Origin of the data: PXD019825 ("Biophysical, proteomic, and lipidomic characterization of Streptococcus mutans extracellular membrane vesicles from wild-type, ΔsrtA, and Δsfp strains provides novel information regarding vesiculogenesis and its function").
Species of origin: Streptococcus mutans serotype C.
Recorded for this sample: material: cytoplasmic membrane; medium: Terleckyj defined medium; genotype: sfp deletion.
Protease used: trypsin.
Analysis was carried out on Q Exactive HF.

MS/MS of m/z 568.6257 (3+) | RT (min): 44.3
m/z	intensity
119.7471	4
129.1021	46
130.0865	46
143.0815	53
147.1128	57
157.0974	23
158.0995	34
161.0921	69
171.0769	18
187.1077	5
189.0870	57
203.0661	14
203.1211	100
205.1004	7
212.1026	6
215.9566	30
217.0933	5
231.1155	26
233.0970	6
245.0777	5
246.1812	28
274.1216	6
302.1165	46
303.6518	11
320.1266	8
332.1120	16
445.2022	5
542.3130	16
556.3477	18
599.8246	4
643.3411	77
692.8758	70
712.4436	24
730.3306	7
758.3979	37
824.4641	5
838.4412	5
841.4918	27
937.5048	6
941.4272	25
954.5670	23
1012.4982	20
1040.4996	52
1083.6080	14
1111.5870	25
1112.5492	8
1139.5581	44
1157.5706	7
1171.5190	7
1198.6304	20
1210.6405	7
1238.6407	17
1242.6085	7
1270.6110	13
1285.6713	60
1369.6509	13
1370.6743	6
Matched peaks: y1 +K 147.1128, y2 +V 246.1812, y5 +PNV 556.3477, y6 +R 712.4436, y7 +E 841.4918, y8 +L 954.5670, y9 +E 1083.6080, y9++ 542.3130, y10 +D 1198.6304, y10++ 599.8246, y11 +S 1285.6713, y11++ 643.3411, y12++ +V 692.8758, y13++ +M 758.3979, b2 +ST 189.0870, b3 +M 320.1266, y1-H2O 129.1021, y1-NH3 130.0865, y7-NH3 824.4641, b2-H2O 171.0769, b3-H2O 302.1165, a2 161.0921, internal VS 187.1077, internal SD 203.0661, internal MV-CO 203.1211, internal TM-CO 205.1004, internal PN 212.1026, internal MV 231.1155, internal TM 233.0970, internal DE 245.0777
Proposed sequence: STMVSDELERPNVVK, probability 99%
Modified residues: none
Mass error: -0.4 ppm
Matched intensity: 67%
Bonds covered: 11 of 14
Source protein: Levansucrase (ftf, P11701)
Position in protein: 491-505
Measured neutral mass: 1702.855 Da
Peptide ends: one end was not made by the enzyme
Order not fixed by the main ion series: S1-T2, P11-V13